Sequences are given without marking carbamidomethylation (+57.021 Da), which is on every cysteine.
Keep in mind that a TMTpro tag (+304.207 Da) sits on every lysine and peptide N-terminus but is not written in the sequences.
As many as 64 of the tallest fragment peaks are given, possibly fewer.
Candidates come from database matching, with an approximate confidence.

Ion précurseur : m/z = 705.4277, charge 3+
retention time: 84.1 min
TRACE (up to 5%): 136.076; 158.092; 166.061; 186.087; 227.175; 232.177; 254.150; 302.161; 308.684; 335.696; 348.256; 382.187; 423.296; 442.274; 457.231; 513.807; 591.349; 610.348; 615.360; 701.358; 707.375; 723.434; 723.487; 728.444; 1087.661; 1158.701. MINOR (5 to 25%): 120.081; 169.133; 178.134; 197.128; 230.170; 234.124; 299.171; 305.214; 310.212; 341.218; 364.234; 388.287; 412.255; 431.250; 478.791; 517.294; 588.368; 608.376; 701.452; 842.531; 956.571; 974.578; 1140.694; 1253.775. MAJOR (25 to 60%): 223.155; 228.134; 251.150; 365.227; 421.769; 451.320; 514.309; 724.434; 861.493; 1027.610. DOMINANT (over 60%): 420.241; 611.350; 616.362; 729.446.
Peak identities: y(1) 451.320 | y(2) 611.350 | y(3) 724.434 | y(4) 861.493 | y(4)^2+ 431.250 | y(5) 974.578 | y(6) 1087.661 | y(7) 1158.701 | b(1) 420.241 | b(2) 517.294 | b(3) 616.362 | b(4) 729.446 | b(5) 842.531 | b(6) 956.571 | b(7) 1027.610 | b(8) 1140.694 | b(9) 1253.775 | a(3) 588.368 | a(4) 701.452 | internal NA-CO 158.092 | internal PV-CO 169.133 | internal NA 186.087 | internal PV 197.128 | internal LH-CO 223.155 | internal IL 227.175 | internal LN 228.134 | internal LH 251.150 | internal LNA 299.171 | internal PVI 310.212 | internal ILN 341.218 | internal LLH 364.234 | internal ILNA 412.255 | internal PVIL 423.296 | internal PVILNA 608.376 | tag ion 305.214
Match: DPVILNALLHICK
Posterior probability: 99%
Modifications: only the fixed ones
Precursor mass error: +1.6 ppm
Share of listed intensity explained: 78%
Bonds covered: 12 of 12
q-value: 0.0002

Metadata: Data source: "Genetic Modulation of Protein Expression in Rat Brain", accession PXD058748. The sample material stems from Rattus norvegicus. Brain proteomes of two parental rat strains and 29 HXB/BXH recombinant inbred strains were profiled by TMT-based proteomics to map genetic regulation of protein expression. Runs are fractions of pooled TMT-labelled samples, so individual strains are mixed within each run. The sample: material: whole brain. The proteins underwent trypsin digestion. For these measurements the instrument was Orbitrap Fusion and fragmentation was done by HCD.